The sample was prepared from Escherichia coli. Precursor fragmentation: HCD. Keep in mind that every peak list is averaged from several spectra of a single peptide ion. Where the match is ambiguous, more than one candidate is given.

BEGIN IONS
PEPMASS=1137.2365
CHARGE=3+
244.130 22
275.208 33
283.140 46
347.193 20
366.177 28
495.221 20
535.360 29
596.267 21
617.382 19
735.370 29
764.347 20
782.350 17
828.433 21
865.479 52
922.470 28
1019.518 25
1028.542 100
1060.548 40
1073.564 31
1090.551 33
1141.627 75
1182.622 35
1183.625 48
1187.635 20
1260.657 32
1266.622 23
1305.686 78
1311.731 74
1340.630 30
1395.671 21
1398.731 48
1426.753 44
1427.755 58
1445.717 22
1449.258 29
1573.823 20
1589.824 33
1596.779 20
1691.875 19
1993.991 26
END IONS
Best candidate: ETPNATWPVHAVITN[Deamidated]STYDGLLYNTDFIKK
Confidence in the match: fairly confident
PTMs: deamidation on N15; Chemical formula: C156H233N37O49; Monoisotopic mass: 3408.6878 Da; Bond coverage: 12 of 29; From protein: Inducible lysine decarboxylase (cadA, P0A9H3); Location: 291-320; Species: Escherichia coli; Residues whose order the peaks leave open: E1-T2, P3-T6, P8-I13, T14-T17, G20-L21, N24-D26, F27-I28
Peak identities: 275.208 (y2), 535.360 (y4), 865.479 (y7), 1028.542 (y8), 1141.627 (y9), 1311.731 (y11), 1426.753 (y12), 1589.824 (y13), 1993.991 (y17), 1305.686 (y23(2+)), 1398.731 (y24(2+)), 1060.548 (y28(3+)), 495.221 (b5-H2O), 596.267 (b6-H2O), 782.350 (b7-H2O), 283.140 (internal PNA), 617.382 (internal PVHAVI), 1427.755 (y12 M+1)